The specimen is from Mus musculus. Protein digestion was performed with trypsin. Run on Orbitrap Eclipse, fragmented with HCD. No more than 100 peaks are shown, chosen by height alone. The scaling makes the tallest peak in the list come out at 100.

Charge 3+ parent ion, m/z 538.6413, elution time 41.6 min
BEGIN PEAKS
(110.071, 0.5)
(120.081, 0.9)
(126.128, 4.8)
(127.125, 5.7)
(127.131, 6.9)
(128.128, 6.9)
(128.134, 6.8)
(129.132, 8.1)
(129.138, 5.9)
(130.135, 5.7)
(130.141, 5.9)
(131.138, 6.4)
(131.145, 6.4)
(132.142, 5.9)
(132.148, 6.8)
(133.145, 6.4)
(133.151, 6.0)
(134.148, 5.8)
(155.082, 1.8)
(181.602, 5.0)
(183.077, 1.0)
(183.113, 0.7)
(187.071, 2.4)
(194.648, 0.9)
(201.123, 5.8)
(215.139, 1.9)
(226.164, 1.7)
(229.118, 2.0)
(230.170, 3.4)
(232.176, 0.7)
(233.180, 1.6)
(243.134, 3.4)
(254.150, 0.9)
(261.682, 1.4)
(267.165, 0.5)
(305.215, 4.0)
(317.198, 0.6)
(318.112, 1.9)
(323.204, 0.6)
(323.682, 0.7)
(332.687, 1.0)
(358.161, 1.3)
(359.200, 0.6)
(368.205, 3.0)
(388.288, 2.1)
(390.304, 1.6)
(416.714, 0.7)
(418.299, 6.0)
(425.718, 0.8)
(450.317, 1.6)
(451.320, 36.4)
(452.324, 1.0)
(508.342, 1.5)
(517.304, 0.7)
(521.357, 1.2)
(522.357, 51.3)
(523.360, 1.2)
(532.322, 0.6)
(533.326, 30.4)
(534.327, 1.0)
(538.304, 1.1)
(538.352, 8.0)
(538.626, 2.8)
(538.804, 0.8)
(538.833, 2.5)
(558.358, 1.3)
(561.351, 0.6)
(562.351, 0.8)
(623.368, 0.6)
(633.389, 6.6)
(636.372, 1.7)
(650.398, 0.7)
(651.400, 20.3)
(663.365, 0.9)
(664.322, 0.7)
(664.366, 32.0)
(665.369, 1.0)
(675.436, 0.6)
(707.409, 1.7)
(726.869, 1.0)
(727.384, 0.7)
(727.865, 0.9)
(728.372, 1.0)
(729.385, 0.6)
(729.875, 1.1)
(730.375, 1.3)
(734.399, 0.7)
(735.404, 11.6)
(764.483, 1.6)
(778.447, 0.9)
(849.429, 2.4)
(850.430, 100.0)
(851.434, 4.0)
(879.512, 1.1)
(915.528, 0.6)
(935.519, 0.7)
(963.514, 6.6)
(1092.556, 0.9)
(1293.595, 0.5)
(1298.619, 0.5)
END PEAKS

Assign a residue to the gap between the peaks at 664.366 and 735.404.
Delta = 71.038; match: alanine (A) (residue mass 71.037).

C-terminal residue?
Residue: lysine (K).

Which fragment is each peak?
126.128 reporter, 127.125 reporter, 127.131 reporter, 128.128 reporter, 128.134 reporter, 129.132 reporter, 129.138 reporter, 130.135 reporter, 130.141 reporter, 131.138 reporter, 131.145 reporter, 132.142 reporter, 132.148 reporter, 133.145 reporter, 133.151 reporter, 134.148 reporter, 187.071 int(AD), 201.123 int(DL-CO), 215.139 int(LE-CO), 226.164 y1(2+), 229.118 int(DL), 243.134 int(LE), 261.682 y2(2+), 305.215 tag ion, 317.198 y3-H2O(2+), 318.112 int(DMA), 358.161 int(DLE), 390.304 a1, 418.299 b1, 451.320 y1, 452.324 y1 M+1, 522.357 y2, 523.360 y2 M+1, 533.326 b2, 534.327 b2 M+1, 633.389 y3-H2O, 636.372 a3, 651.400 y3, 664.366 b3, 665.369 b3 M+1, 707.409 a4, 735.404 b4, 764.483 y4, 850.430 b5, 851.434 b5 M+1, 879.512 y5, 935.519 a6, 963.514 b6, 1092.556 b7

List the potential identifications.
(tmtpro)-LDMADLEAK(tmtpro)
Confidence: 99%

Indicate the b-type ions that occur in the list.
b1, b2, b3, b4, b5, b6 and b7.

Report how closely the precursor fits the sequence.
Theory gives m/z 538.6403; the error is then +1.8 ppm.

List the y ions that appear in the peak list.
y1, y2, y3, y4 and y5.

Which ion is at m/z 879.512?
The m/z 879.512 peak is y5, meaning the last 5 residues (DLEAK), charge 1+.